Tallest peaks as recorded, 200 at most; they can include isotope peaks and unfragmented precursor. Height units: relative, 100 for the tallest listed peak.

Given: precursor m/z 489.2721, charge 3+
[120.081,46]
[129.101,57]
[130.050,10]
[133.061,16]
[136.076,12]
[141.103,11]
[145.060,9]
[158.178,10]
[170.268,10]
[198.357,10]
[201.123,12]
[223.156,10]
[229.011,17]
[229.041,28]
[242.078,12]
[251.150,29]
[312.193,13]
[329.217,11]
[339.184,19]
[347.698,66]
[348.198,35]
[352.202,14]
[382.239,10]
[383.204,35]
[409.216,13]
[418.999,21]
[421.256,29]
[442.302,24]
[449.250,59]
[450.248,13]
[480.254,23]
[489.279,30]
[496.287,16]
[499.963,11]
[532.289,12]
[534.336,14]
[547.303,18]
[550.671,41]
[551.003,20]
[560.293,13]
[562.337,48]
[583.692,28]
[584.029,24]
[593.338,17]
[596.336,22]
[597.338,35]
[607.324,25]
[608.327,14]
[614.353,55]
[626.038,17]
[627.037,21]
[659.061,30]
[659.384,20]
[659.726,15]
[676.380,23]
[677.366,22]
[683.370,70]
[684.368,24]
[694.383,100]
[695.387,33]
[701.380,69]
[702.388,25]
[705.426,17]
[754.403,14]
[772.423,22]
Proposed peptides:
1. KSLLGDSAPTLHLN | near certain
Mods: none; Calculated monoisotopic mass: 1464.7936 Da; Protein: Arf-GAP domain and FG repeat-containing protein 1 (AGFG1, P52594); Organism: Homo sapiens
Fragment assignments:
- 133.061: y1
- 201.123: internal-SL
- 223.156: internal-LH-CO
- 251.150: internal-LH
- 312.193: b3-NH3
- 329.217: b3
- 339.184: y6-NH3^2+
- 347.698: y6^2+
- 348.198: y6^2+ isotope
- 383.204: y3
- 442.302: b4
- 449.250: internal-PTLH
- 496.287: y4
- 560.293: y11-H2O^2+
- 562.337: internal-PTLHL
- 596.336: b6-H2O
- 597.338: y5
- 614.353: b6
- 676.380: y6-H2O
- 677.366: y6-NH3
- 683.370: b7-H2O
- 684.368: b7-H2O isotope
- 694.383: y6
- 695.387: y6 isotope
- 701.380: b7
- 702.388: b7 isotope
- 754.403: b8-H2O
- 772.423: b8

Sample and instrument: The sample material stems from Homo sapiens. The sample: material: frontal cortex; clinical group: Alzheimer's disease. Cleavage enzyme: Lys-N. Instrument: Orbitrap Eclipse, HCD.